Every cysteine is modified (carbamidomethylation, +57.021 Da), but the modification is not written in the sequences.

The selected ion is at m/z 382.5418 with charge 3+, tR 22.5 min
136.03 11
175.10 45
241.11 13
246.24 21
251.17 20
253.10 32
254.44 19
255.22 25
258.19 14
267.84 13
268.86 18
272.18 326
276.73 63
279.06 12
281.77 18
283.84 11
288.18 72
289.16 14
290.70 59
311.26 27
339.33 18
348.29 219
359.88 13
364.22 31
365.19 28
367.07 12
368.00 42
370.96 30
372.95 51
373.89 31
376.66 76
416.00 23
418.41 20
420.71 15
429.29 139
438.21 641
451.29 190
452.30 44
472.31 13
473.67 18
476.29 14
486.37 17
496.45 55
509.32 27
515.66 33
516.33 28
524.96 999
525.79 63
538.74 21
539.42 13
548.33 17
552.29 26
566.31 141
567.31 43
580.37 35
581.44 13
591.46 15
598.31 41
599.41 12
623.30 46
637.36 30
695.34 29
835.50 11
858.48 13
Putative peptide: PGRPTADYLR, firm, 99%
Elemental formula: C50H80N16O15; Theoretical neutral mass: 1144.5989 Da; Precursor mass error: +4.1 ppm; Explained intensity: 49%; Bond coverage: 8 of 9; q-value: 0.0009; Protein: Protein translocase subunit SecY (secY, P9WGN3); Residues: 361-370; Taxon: Mycobacterium tuberculosis; Residues the ladder does not order: P4-T5
Identified fragments:
y1: 175.10
b5^2: 255.22
y2: 288.18
b6^2: 290.70
b3: 311.26
b7^2: 348.29
y7^2: 418.41
y3: 451.29
y3 isotope: 452.30
y8^2: 496.45
b5: 509.32
y9^2: 524.96
y4: 566.31
y4 isotope: 567.31
b6: 580.37
b6 isotope: 581.44
y5: 637.36
b7: 695.34

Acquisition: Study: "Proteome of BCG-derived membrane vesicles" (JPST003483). Origin (species): Mycobacterium tuberculosis variant bovis BCG. The sample: strain: BCG; material: membrane vesicles; extract: SDS-PAGE in-gel tryptic digest. The digestion used trypsin. The peptides were measured on LTQ Orbitrap Velos Pro. Fragment m/z values are accurate only to about 0.5.